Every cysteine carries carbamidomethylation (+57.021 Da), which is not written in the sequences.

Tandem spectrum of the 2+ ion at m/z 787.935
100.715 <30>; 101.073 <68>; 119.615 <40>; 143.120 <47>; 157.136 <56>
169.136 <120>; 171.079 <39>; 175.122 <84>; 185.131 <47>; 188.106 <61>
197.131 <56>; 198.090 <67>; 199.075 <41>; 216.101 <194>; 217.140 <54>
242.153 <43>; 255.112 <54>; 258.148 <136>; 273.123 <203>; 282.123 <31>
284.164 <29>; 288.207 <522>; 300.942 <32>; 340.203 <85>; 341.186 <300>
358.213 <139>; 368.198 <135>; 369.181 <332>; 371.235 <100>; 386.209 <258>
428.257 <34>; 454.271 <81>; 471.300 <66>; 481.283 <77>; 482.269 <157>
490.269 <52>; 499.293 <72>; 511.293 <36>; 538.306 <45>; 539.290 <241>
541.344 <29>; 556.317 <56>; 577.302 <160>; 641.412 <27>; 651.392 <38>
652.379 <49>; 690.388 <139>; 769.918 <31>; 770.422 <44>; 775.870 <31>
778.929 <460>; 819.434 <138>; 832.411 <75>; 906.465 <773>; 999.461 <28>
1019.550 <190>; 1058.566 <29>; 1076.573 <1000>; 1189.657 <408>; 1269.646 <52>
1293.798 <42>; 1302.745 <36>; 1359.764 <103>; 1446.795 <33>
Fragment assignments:
mz,ion
101.07,a1
175.12,y1
188.11,a2
198.09,b2-H2O
199.08,b2-NH3
216.10,b2
255.11,b3-H2O
258.15,internal SGL
273.12,b3
288.21,y2
358.21,a4
368.20,b4-H2O
369.18,b4-NH3
371.24,internal SGLL
386.21,b4
471.30,a5
481.28,b5-H2O
482.27,b5-NH3
490.27,y4
499.29,b5
538.31,b6-H2O
539.29,b6-NH3
556.32,b6
577.30,y5
651.39,b7-H2O
652.38,b7-NH3
690.39,y6
778.93,precursor-H2O^2
819.43,y7
906.47,y8
1019.55,y9
1058.57,y10-H2O
1076.57,y10
1189.66,y11
1269.65,b13-H2O
1302.75,y12
1359.76,y13
1446.80,y14
Proposed sequence: QSGLLGISELSSDLR - 99%
Modified residues: none
Formula: C66H115N19O25
Matched intensity: 82%
Bonds covered: 13 of 14
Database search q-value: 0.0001

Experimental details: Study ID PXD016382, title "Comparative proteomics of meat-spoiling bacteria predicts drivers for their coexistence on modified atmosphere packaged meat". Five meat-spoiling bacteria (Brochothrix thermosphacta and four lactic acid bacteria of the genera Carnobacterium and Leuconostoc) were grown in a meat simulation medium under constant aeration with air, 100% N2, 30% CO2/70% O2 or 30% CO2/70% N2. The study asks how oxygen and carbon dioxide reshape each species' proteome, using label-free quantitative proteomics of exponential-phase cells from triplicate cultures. The proteins were cleaved with trypsin. Run on Q Exactive HF-X, fragmented with HCD.